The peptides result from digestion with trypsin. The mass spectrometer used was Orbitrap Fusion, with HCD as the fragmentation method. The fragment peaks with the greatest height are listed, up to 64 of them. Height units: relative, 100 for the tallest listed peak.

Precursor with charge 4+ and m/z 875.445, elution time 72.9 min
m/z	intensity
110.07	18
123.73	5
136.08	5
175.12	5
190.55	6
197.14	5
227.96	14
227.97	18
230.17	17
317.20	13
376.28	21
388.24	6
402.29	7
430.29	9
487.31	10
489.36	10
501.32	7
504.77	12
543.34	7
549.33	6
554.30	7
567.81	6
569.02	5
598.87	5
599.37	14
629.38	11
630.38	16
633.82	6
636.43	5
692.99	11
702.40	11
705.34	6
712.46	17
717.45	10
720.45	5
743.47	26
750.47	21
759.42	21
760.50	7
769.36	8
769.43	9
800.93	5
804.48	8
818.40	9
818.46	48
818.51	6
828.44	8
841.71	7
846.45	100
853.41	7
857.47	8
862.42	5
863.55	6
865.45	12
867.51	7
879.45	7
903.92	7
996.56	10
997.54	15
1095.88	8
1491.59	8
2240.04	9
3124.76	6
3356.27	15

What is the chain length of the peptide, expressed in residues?
27 residues in total.

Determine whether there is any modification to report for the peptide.
Yes, the peptide is modified: a TMT 6/10/11-plex tag on the N-terminus, carbamidomethylation on C9 and a TMT 6/10/11-plex tag on K27.

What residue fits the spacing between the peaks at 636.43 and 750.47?
The difference is 114.04, which corresponds to asparagine (N), residue mass 114.04.

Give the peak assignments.
750.47 [y_4+]; 376.28 [y_1+]; 110.07 [immonium H]; 230.17 [tag ion]; 997.54 [b_7+]; 692.99 [b_16+++]; 489.36 [y_2+]; 769.43 [b_5+]; 769.36 [b_11++]; 543.34 [b_3+]; 903.92 [b_14-H2O++]; 841.71 [b_21+++]; 853.41 [b_13-H2O++]; 567.81 [b_8++]; 863.55 [y_5+]; 862.42 [b_13++]; 636.43 [y_3+]

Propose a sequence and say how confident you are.
(tmt)-AIEPELDHC(cam)NEVSTHDSSTNGLINFIK(tmt) - firm, 99%

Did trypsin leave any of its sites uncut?
No missed cleavages.

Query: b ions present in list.
b3, b5, b7, b8, b11, b13, b16 and b21.

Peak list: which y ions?
y1, y2, y3, y4 and y5.

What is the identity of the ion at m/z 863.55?
The peak at m/z 863.55 comes from y_5+, that is, the last 5 residues (INFIK), charge 1+.